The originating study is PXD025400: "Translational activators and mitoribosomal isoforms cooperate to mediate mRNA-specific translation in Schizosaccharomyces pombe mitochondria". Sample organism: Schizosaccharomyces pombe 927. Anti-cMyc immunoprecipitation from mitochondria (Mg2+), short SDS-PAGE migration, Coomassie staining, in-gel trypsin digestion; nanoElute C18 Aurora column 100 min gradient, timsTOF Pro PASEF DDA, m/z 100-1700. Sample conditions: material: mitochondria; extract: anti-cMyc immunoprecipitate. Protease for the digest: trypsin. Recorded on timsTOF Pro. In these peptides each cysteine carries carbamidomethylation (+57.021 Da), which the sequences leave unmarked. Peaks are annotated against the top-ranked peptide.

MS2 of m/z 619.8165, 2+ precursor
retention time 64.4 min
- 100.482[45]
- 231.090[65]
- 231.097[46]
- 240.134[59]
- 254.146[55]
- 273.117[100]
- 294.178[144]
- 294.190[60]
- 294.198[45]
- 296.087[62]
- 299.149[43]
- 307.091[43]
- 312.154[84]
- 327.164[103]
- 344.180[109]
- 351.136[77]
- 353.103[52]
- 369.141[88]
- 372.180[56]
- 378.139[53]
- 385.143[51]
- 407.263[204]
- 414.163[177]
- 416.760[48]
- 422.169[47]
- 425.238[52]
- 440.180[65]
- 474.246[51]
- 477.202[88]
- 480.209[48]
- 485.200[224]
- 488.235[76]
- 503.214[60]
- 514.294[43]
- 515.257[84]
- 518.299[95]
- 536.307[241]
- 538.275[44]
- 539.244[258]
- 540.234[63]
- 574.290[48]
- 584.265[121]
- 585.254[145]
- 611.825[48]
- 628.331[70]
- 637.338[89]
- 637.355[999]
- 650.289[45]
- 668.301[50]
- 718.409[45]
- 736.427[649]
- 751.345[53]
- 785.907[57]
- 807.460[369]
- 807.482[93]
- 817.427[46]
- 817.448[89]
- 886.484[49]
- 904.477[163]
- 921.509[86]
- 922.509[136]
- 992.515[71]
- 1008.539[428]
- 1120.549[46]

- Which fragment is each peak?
  y2: 294.178
y3: 407.263
y4: 536.307
y5: 637.355
y6: 736.427
y7: 807.460
y8: 921.509
y9: 1008.539
b2: 231.097
b5: 503.214
y4-H2O: 518.299
y6-H2O: 718.409
y8-NH3: 904.477
b4-H2O: 414.163
b5-H2O: 485.200
b6-H2O: 584.265
b6-NH3: 585.254
int(SNA): 273.117
int(TEI): 344.180

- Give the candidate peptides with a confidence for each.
  ETSNAVTEIFK
Confidence in the match: secure, 99%

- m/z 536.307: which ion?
  Assignment for m/z 536.307: y4, i.e. the last 4 residues (EIFK), charge 1+.

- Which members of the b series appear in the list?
  b2 and b5.

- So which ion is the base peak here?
  m/z 637.355 represents y5, namely the last 5 residues (TEIFK), charge 1+.

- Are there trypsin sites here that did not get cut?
  The peptide contains none.